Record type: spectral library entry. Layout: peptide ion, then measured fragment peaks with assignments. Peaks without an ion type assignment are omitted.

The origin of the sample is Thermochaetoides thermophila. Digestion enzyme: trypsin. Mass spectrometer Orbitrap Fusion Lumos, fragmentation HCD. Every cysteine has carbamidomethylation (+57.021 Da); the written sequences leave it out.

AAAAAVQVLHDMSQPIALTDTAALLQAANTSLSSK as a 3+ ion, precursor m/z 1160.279
183.149:0.146 [int(PI-CO)]
211.144:0.105 [int(PI)]
234.144:0.083 [y(2)]
282.181:0.230 [int(PIA)]
285.155:0.061 [b(4)]
321.177:0.135 [y(3)]
356.193:0.112 [b(5)]
395.267:0.065 [int(PIAL)]
434.260:0.119 [y(4)]
455.261:0.066 [b(6)]
521.292:0.128 [y(5)]
611.343:0.099 [int(PIALTD)]
622.339:0.068 [y(6)]
736.382:0.209 [y(7)]
807.420:0.285 [y(8)]
837.937:0.069 [b(17)++]
878.456:0.362 [y(9)]
989.490:0.213 [y(10)-NH3]
1006.514:0.384 [y(10)]
1047.560:0.106 [b(11)]
1102.578:0.067 [y(11)-NH3]
1119.600:0.442 [y(11)]
1124.070:0.062 [b(23)++]
1178.595:0.115 [b(12)]
1232.683:0.222 [y(12)]
1286.700:0.068 [y(13)-NH3]
1303.719:0.303 [y(13)]
1334.165:0.057 [y(26)-NH3++]
1374.757:0.112 [y(14)]
1375.678:0.343 [b(14)-H2O]
1393.689:1.000 [b(14)]
1475.811:0.068 [y(15)]
1603.825:0.263 [b(16)]
1674.865:0.140 [b(17)]
1691.869:0.182 [y(17)]
1787.958:0.092 [b(18)]
Match probability: 99%

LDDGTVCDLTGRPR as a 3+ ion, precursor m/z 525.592
201.123:0.205 [a(2)]
229.118:0.166 [b(2)]
272.172:0.064 [y(2)]
274.103:0.028 [int(DGT)]
344.145:0.040 [b(3)]
350.217:0.143 [y(6)++]
468.266:0.026 [y(4)-NH3]
487.745:0.157 [y(8)++]
537.279:0.206 [y(9)++]
569.315:0.045 [y(5)-NH3]
587.803:0.142 [y(10)++]
607.308:0.067 [y(11)-H2O++]
616.314:0.694 [y(11)++]
664.823:0.101 [y(12)-H2O++]
673.827:1.000 [y(12)++]
682.400:0.028 [y(6)-NH3]
699.426:0.070 [y(6)]
722.335:0.183 [y(13)-H2O++]
731.340:0.951 [y(13)++]
797.425:0.039 [y(7)-NH3]
957.456:0.077 [y(8)-NH3]
974.482:0.043 [y(8)]
Match probability: 99%

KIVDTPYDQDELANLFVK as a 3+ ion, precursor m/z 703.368
185.128:0.092 [int(LA)]
186.087:0.076 [int(AN)]
217.082:0.072 [int(DT)]
227.066:0.055 [int(DE-H2O)]
228.134:0.083 [int(NL)]
233.128:0.154 [int(PY-CO)]
242.186:0.061 [b(2)]
244.092:0.202 [int(DQ)]
245.076:0.153 [int(DE)]
246.181:0.214 [y(2)]
261.123:0.117 [int(PY)]
299.171:0.271 [int(LAN)]
313.259:0.062 [a(3)]
323.244:0.068 [b(3)-H2O]
341.254:0.295 [b(3)]
359.120:0.118 [int(DQD)]
375.203:0.104 [int(NLF)]
376.150:0.412 [int(PYD)]
393.249:0.335 [y(3)]
446.239:0.143 [int(ANLF)]
456.281:0.187 [b(4)]
477.198:0.062 [int(DTPY)]
504.209:0.102 [int(PYDQ)]
506.333:0.222 [y(4)]
522.180:0.052 [int(YDQD)]
529.334:0.092 [a(5)]
539.318:0.274 [b(5)-H2O]
557.329:0.727 [b(5)]
579.811:0.083 [y(10)-H2O++]
619.235:0.260 [int(PYDQD)]
620.376:0.407 [y(5)]
636.372:0.052 [b(6)-H2O]
654.383:0.098 [b(6)]
691.413:1.000 [y(6)]
748.278:0.096 [int(PYDQDE)]
776.391:0.083 [y(13)++]
789.451:0.063 [a(7)]
804.497:0.672 [y(7)]
817.444:0.372 [b(7)]
914.465:0.063 [b(8)-H2O]
915.528:0.096 [y(8)-H2O]
932.471:0.329 [b(8)]
933.540:0.382 [y(8)]
1048.567:0.483 [y(9)]
1060.531:0.101 [b(9)]
1159.597:0.088 [y(10)-NH3]
1175.558:0.193 [b(10)]
1291.648:0.102 [y(11)]
1304.599:0.271 [b(11)]
Match probability: 99%